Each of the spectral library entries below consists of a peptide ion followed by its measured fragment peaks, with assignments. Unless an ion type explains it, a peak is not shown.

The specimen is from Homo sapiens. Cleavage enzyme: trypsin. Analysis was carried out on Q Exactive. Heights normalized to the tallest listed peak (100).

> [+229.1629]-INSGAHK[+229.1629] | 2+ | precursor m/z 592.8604
110.0716	12	immonium H
230.1700	100	intact tag
315.2584	25	a1
343.2536	20	b1
376.2745	34	y1
457.2951	14	b2
513.3344	24	y2
516.3340	4	a3
544.3320	8	b3
583.8517	2	prec-H2O++
601.3521	13	b4
641.3980	10	y4
644.3970	11	a5
672.3870	20	b5
728.4300	10	y5
781.4500	8	a6
809.4491	7	b6
825.4327	2	y6-NH3
842.4684	27	y6
Probability: 0.99

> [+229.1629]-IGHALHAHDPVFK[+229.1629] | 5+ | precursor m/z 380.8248
110.0713	100	immonium H
120.0807	61	immonium F
181.1083	8	HA-CO internal
209.1032	10	HA internal
230.1702	35	intact tag
253.0930	8	HD internal
315.2591	7	a1
322.1870	6	HAL internal
324.1297	6	AHD internal
343.2541	10	b1
356.2083	2	b8+++
359.2491	2	y1-NH3
376.2756	64	y1
393.2251	2	ALHA internal
400.2755	27	b2
461.1892	4	HAHD internal
509.3397	24	a3
523.3439	28	y2
537.3344	40	b3
580.3760	4	a4
608.3713	34	b4
693.4601	6	a5
721.4549	32	b5
830.5192	20	a6
858.5146	17	b6
901.5562	2	a7
929.5516	7	b7
1181.6368	5	b9
Probability: 0.99